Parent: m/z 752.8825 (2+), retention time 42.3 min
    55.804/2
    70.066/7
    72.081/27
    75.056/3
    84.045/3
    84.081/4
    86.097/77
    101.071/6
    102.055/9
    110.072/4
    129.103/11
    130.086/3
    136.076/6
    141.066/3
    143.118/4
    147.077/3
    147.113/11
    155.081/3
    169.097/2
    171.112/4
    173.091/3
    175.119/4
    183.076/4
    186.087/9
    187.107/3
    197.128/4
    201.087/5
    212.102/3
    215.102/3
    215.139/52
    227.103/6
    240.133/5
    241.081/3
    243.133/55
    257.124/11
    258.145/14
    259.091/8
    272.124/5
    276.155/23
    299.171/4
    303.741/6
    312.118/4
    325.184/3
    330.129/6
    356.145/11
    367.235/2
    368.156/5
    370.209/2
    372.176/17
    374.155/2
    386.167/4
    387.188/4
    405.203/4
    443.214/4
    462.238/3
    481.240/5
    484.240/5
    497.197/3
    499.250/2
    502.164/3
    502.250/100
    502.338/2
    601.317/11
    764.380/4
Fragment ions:
- y4, 502.250
- imm L/I, 86.097
- b2, 243.133
- a2, 215.139
- imm V, 72.081
- y2, 276.155
- b3, 372.176
- y2-H2O, 258.145
- internal-PEE, 356.145
- internal-AGQ, 257.124
- y1-H2O, 129.103
- y5, 601.317
- y1, 147.113
- internal-GQ, 186.087
- imm E, 102.055
- internal-EE, 259.091
- imm P, 70.066
- internal-PE, 227.103
- internal-EEA, 330.129
- imm Y, 136.076
- imm Q, 101.071
- y4-H2O, 484.240
- internal-EA, 201.087
- internal-GQL, 299.171
- internal-VP, 197.128
- internal-EAGQ, 386.167
- imm K-NH3, 84.081
- internal-EEA-H2O, 312.118
- internal-EA-H2O, 183.076
- y6, 764.380
- b4, 443.214
- y3-H2O, 387.188
- y1-NH3, 130.086
- imm E-H2O, 84.045
- internal-EA-CO, 173.091
- internal-EE-H2O, 241.081
- internal-AGQL, 370.209
Possible peptides:
  LEEAGQLYVPEEK (near certain, 99%)
Share of listed intensity explained: 85%
Backbone bonds with an ion: 8 of 12
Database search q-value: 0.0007
From protein: 2,3-bisphosphoglycerate-dependent phosphoglycerate mutase (gpmA, A0A3F3HHC1)
Species: Fructobacillus tropaeoli
Observed mass: 1503.750 Da

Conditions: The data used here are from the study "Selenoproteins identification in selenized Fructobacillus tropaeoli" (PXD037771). Origin (species): Fructobacillus tropaeoli. The digest was prepared with trypsin. Instrument: Q Exactive HF; fragmentation: HCD.